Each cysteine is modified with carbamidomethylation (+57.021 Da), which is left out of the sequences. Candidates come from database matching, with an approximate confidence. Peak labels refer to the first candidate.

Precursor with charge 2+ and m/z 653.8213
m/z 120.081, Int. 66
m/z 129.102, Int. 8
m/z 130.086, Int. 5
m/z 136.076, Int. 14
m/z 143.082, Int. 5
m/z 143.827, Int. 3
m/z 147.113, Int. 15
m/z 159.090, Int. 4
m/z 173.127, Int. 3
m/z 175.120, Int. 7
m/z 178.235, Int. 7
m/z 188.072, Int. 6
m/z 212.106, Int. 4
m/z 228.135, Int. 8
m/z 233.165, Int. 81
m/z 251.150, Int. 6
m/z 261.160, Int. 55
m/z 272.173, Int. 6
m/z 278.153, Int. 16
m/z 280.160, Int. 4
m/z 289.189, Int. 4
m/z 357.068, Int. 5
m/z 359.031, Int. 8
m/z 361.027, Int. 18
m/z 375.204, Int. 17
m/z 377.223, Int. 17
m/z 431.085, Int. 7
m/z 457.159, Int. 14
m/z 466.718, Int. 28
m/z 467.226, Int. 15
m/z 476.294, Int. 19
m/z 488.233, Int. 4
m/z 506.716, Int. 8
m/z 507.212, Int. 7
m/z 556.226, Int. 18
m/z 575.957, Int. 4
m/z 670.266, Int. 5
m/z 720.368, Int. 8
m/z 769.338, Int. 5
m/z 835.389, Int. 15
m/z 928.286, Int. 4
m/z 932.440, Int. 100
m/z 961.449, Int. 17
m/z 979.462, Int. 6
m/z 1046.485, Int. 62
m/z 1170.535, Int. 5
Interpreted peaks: 932.44 y8 | 233.17 a2 | 120.08 imm. F | 1046.49 y9 | 261.16 b2 | 466.72 y8^2 | 476.29 y4 | 556.23 int. PDEDV | 375.20 b3 | 377.22 y3 | 278.15 y2 | 835.39 y7 | 147.11 y1 | 457.16 int. PDED | 129.10 y1-H2O | 228.14 int. LN | 720.37 y6 | 130.09 y1-NH3 | 212.11 int. NP
ID: FLNPDEDVVMK [very high, 99%]
Modifications: none
Elemental formula: C58H91N13O19S
Calculated mass: 1305.6275 Da
Error: +0.4 ppm
Explained intensity: 75%
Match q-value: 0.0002
Residues the ladder does not order: F1-L2, E6-D7

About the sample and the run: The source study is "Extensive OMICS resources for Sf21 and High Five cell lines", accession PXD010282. The study covers Spodoptera frugiperda and Trichoplusia ni. Experimental condition: strain: High Five; material: cells; extract: tryptic peptides, high pH reversed-phase prefractionated; method: MaxQuant Andromeda peak list, HCD FTMS. Proteolytic enzyme: trypsin. The software merged each recognised isotope cluster into one peak at charge 1.